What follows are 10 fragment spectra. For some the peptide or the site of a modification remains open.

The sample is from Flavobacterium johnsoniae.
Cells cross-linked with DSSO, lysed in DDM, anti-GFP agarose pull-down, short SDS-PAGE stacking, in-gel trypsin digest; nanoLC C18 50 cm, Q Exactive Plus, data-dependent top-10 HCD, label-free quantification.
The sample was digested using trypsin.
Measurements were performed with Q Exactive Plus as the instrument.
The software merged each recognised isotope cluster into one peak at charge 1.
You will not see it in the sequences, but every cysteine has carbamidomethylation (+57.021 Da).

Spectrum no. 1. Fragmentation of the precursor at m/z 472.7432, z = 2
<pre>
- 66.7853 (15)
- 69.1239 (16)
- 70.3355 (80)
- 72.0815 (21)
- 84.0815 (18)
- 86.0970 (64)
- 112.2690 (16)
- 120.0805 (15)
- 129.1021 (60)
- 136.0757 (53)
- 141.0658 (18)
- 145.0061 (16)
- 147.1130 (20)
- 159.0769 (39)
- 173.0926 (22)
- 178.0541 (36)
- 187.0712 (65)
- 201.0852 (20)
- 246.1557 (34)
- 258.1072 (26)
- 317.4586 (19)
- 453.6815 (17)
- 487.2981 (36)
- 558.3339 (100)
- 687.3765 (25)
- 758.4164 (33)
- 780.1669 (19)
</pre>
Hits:
1. ADAEALQAR (confident)
Mods: none
Bond coverage: 5 of 8
Fragment annotation:
imm L/I	86.0970
a2	159.0769
int(AE-CO)	173.0926
b2	187.0712
int(AE)	201.0852
y2	246.1557
b3	258.1072
y4	487.2981
y5	558.3339
y6	687.3765
y7	758.4164

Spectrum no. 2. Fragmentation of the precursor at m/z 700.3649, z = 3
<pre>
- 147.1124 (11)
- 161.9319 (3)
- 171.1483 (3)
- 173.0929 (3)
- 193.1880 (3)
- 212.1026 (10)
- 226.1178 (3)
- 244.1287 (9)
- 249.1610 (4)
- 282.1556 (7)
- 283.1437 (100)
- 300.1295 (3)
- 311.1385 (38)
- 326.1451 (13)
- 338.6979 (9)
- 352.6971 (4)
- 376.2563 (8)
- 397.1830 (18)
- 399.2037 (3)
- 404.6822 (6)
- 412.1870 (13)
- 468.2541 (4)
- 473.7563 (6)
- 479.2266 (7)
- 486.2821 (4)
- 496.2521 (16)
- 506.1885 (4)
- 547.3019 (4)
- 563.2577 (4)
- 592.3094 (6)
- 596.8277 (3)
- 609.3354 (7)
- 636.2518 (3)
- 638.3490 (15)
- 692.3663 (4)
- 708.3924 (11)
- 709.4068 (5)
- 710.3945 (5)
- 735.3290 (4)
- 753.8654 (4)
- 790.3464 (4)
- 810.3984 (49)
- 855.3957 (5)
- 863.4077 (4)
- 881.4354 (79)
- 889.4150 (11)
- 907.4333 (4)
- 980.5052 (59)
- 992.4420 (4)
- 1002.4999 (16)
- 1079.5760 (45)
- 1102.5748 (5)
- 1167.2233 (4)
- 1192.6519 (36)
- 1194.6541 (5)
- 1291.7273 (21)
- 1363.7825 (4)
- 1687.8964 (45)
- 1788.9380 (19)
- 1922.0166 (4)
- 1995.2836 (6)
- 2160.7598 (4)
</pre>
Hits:
1. FYTPNNAVLVVAGDFDKTK (confident)
Mods: none
Bond coverage: 11 of 18
Fragment annotation:
y1	147.1124
int(PN)	212.1026
int(DK)	244.1287
a2	283.1437
int(NNA)	300.1295
b2	311.1385
int(PNN)	326.1451
y3	376.2563
int(PNNA)	397.1830
b3	412.1870
int(PNNAV)	496.2521
y11²⁺	596.8277
int(PNNAVL)	609.3354
y5	638.3490
b7-H2O	790.3464
y7	810.3984
y8	881.4354
b8-H2O	889.4150
b8	907.4333
y9	980.5052
b9-H2O	1002.4999
y10	1079.5760
y11	1192.6519
y12	1291.7273
y16	1687.8964
y17	1788.9380

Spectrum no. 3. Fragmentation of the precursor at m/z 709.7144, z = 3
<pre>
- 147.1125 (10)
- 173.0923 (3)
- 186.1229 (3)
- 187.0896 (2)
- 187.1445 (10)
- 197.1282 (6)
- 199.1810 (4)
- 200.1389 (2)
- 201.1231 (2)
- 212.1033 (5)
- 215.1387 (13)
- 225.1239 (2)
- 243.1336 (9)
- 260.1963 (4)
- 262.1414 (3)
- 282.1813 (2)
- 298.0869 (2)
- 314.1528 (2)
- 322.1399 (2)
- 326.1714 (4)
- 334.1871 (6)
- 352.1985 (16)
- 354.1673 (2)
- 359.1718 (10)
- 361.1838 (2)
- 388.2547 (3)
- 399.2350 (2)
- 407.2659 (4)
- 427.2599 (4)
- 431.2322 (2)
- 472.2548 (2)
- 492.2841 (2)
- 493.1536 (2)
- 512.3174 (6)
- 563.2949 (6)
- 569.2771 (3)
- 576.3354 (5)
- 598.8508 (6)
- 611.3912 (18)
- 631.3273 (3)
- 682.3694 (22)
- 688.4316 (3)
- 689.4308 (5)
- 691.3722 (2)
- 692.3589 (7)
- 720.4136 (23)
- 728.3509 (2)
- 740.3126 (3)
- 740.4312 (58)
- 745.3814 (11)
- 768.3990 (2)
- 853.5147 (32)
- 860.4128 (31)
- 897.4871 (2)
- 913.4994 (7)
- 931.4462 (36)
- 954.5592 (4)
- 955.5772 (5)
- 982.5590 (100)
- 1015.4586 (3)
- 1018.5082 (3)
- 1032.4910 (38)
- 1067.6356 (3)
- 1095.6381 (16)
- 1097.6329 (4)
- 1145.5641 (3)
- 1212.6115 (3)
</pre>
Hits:
1. RIELVELEITADNNEQIK (confident)
Mods: none
Bond coverage: 13 of 17
Fragment annotation:
y1	147.1125
int(TA)	173.0923
int(IT-CO)	187.1445
int(IT-H2O)	197.1282
int(IT)	215.1387
int(IE-H2O)	225.1239
int(IE)	243.1336
y2	260.1963
y3	388.2547
b3	399.2350
b7²⁺	427.2599
b4	512.3174
b10²⁺	598.8508
b5	611.3912
y6-NH3	728.3509
b6	740.4312
y6	745.3814
b7	853.5147
y7	860.4128
y8	931.4462
a8	954.5592
b8	982.5590
y9-NH3	1015.4586
y9	1032.4910
b9	1095.6381
y10	1145.5641

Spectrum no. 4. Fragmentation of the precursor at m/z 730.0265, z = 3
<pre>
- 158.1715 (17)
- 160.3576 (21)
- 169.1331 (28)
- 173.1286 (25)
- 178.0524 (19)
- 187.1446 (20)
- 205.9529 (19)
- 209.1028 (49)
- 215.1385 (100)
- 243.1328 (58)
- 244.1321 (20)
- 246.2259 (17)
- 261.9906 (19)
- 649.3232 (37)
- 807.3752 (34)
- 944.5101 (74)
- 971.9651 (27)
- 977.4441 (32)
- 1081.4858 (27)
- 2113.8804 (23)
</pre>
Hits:
1. AHEIWHSGYYPVVWTNTK (tentative)
Fragment annotation:
b2	209.1028
y5	649.3232
y8	944.5101
b9	1081.4858

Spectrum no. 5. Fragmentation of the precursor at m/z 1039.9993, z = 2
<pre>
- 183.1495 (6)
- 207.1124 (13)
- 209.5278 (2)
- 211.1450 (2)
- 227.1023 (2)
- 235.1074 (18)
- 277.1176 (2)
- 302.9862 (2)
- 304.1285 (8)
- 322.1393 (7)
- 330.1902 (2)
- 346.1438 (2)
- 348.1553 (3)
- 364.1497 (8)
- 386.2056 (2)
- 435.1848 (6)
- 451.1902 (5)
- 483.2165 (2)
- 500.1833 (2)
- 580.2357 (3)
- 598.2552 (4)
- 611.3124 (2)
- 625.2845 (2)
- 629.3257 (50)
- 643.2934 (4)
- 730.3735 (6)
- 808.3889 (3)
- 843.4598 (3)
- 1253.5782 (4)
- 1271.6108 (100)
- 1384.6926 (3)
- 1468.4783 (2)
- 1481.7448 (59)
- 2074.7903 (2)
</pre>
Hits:
1. AYSFEPIPTDDLTPEQQK (fairly confident)
Mods: none
Bond coverage: 8 of 17
Fragment annotation:
int(PI-CO)	183.1495
a2	207.1124
int(PI)	211.1450
int(EP)	227.1023
b2	235.1074
int(FE)	277.1176
b3-H2O	304.1285
b3	322.1393
int(SFE)	364.1497
y3-NH3	386.2056
int(PEQQ)	483.2165
b5-H2O	580.2357
b5	598.2552
y5-H2O	611.3124
y5	629.3257
int(PTDDLT)	643.2934
y6	730.3735
b7	808.3889
y7	843.4598
y11	1271.6108
y12	1384.6926
y13	1481.7448

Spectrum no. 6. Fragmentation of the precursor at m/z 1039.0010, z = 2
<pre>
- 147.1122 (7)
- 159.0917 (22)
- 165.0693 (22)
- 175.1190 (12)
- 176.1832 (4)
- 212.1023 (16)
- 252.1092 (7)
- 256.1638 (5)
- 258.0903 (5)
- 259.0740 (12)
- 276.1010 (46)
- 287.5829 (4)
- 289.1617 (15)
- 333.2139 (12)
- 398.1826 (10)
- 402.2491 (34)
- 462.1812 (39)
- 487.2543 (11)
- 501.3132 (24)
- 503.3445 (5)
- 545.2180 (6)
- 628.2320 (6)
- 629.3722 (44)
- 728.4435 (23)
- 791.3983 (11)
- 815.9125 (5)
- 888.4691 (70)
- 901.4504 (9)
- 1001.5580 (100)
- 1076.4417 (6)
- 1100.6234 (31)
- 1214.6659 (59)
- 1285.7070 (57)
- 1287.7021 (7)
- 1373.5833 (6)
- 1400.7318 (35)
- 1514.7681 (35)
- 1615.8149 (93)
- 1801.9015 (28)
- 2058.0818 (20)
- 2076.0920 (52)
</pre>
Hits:
1. M[Oxidation]QWTNDANVLCVQVLNR (confident)
Mods: oxidation on M1
Bond coverage: 15 of 16
Fragment annotation:
imm W	159.0917
y1	175.1190
b2-CH4SO	212.1023
b2-H2O	258.0903
b2-NH3	259.0740
b2	276.1010
y2	289.1617
b3-CH4SO	398.1826
y3	402.2491
b3	462.1812
y4	501.3132
b4-H2O	545.2180
y5	629.3722
y6	728.4435
y7	888.4691
y15²⁺	901.4504
y8	1001.5580
b9	1076.4417
y9	1100.6234
y10	1214.6659
y11	1285.7070
y12	1400.7318
y13	1514.7681
y14	1615.8149
y15	1801.9015

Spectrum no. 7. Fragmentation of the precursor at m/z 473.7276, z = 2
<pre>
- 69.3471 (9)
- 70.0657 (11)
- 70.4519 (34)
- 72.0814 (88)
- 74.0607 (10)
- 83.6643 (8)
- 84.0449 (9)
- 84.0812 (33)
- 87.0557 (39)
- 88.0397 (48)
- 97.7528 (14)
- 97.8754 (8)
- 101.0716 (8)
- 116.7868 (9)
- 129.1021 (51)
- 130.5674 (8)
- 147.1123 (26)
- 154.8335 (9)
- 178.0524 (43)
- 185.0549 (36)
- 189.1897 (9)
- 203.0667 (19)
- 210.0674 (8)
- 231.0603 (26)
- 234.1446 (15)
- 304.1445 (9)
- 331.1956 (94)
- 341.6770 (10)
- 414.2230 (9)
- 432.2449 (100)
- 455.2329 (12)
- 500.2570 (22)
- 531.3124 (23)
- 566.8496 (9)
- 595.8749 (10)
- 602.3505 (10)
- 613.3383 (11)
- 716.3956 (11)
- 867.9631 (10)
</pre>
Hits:
1. DDNAVTPSK (confident)
Mods: none
Bond coverage: 7 of 8
Fragment annotation:
imm P	70.0657
imm V	72.0814
imm T	74.0607
imm K-NH3	84.0812
imm N	87.0557
a1	88.0397
y1-H2O	129.1021
y1	147.1123
a2	203.0667
b2	231.0603
y2	234.1446
y3	331.1956
y4	432.2449
y5	531.3124
y6	602.3505
y7	716.3956

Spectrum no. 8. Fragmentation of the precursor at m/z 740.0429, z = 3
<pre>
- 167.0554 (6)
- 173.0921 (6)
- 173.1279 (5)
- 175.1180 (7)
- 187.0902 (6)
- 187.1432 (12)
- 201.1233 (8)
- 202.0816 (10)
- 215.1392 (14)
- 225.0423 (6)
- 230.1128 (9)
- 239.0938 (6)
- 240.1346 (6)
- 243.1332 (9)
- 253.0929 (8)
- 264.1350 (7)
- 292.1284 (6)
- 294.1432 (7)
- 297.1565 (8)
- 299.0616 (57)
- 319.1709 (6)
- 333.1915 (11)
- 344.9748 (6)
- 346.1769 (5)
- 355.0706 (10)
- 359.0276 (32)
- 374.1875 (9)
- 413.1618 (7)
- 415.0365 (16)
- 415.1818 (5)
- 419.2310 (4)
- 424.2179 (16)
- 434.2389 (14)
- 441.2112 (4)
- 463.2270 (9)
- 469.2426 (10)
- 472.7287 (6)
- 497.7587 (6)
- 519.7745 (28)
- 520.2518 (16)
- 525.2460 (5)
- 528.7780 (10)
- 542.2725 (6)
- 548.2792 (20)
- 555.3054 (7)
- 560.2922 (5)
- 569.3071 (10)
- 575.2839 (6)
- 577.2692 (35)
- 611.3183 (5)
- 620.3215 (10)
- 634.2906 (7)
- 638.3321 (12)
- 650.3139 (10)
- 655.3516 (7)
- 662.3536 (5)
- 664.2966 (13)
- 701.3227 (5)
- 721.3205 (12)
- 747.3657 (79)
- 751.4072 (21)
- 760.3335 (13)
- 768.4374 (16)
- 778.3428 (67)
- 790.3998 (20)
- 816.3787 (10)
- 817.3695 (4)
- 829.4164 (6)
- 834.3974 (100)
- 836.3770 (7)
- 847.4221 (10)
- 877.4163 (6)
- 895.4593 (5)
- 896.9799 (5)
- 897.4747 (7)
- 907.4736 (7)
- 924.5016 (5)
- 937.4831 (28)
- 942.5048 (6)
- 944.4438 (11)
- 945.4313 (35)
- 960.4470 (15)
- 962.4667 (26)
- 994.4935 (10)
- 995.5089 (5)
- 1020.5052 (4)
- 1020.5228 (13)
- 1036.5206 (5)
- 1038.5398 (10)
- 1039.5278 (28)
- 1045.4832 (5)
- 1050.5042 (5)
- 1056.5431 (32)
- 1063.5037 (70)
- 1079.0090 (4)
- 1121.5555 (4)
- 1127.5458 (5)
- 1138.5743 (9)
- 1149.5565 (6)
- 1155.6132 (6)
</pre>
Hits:
1. QYIHLLSSNVTQSPTDTWK (confident)
Mods: none
Bond coverage: 13 of 18
Fragment annotation:
int(LS-CO)	173.1279
int(LS)	201.1233
int(SN)	202.0816
int(TQ)	230.1128
a2	264.1350
b2	292.1284
b5-H2O²⁺	319.1709
y2	333.1915
y6²⁺	374.1875
int(PTDT)	415.1818
b7-H2O²⁺	419.2310
y3	434.2389
y8-H2O²⁺	472.7287
b9-H2O²⁺	519.7745
b4-NH3	525.2460
b9²⁺	528.7780
b4	542.2725
b10-H2O²⁺	569.3071
b11-NH3²⁺	620.3215
b5-NH3	638.3321
y5	650.3139
b5	655.3516
y6	747.3657
b6-NH3	751.4072
b6	768.4374
y7-H2O	816.3787
y7-NH3	817.3695
y7	834.3974
b8-H2O	924.5016
b8	942.5048
y8-H2O	944.4438
y8-NH3	945.4313
y8	962.4667
b9-H2O	1038.5398
b9-NH3	1039.5278
y9-H2O	1045.4832
b9	1056.5431
y9	1063.5037
b10-NH3	1138.5743
b10	1155.6132

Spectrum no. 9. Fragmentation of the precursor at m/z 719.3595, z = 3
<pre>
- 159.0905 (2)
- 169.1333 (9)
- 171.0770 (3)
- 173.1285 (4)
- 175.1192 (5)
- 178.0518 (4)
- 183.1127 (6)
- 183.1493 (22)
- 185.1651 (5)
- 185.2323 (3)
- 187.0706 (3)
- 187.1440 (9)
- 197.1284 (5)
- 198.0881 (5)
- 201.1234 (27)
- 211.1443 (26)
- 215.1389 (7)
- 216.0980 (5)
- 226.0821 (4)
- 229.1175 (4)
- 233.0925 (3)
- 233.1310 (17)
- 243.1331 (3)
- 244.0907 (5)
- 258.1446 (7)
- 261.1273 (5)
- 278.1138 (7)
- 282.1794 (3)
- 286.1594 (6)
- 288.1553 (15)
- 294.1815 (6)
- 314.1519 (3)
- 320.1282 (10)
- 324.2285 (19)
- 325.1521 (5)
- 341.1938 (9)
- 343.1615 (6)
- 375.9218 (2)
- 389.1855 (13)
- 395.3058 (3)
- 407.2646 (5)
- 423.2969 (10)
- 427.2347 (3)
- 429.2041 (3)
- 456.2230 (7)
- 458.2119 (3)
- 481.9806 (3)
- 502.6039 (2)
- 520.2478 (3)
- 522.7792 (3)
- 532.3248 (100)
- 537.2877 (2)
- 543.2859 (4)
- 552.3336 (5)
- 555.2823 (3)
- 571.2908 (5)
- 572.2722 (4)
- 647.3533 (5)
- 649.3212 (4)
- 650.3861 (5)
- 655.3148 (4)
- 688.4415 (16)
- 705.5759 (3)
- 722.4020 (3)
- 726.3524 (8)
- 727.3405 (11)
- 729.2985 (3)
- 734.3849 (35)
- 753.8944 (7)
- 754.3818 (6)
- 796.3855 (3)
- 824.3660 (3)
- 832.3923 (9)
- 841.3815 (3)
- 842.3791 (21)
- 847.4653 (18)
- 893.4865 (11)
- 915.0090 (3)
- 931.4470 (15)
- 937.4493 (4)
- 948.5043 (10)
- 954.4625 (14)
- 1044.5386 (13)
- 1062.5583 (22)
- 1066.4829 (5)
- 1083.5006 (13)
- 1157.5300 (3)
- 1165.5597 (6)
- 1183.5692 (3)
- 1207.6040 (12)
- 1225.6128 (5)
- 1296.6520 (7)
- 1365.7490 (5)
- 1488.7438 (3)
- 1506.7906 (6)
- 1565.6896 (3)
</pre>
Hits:
1. M[Oxidation]IQSIENVYNTISDPFLR (confident)
Mods: oxidation on M1
Bond coverage: 11 of 17
Fragment annotation:
y1	175.1192
b2-CH4SO	197.1284
a2	233.1310
b2	261.1273
int(ENV-H2O)	325.1521
int(ENV)	343.1615
b3	389.1855
b4-H2O	458.2119
y9-H2O²⁺	522.7792
y4	532.3248
b5-H2O	571.2908
b5-NH3	572.2722
y5	647.3533
y6	734.3849
b7	832.3923
y7	847.4653
b8	931.4470
y8	948.5043
y9-H2O	1044.5386
y9	1062.5583
y10-H2O	1207.6040
y10	1225.6128

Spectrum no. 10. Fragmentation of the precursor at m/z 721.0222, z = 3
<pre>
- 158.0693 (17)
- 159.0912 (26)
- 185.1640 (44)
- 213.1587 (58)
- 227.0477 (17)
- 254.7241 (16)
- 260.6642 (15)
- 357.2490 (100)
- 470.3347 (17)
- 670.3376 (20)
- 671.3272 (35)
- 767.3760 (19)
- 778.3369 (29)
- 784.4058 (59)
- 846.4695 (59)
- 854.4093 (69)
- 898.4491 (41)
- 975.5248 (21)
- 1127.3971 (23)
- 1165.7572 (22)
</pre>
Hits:
1. LAYHWINCQENFDLPLK (fairly confident)
Mods: only the fixed ones
Bond coverage: 7 of 16
Fragment annotation:
imm W	159.0912
y3	357.2490
y4	470.3347
b5	671.3272
b6	784.4058
y7	846.4695
b7	898.4491
y8	975.5248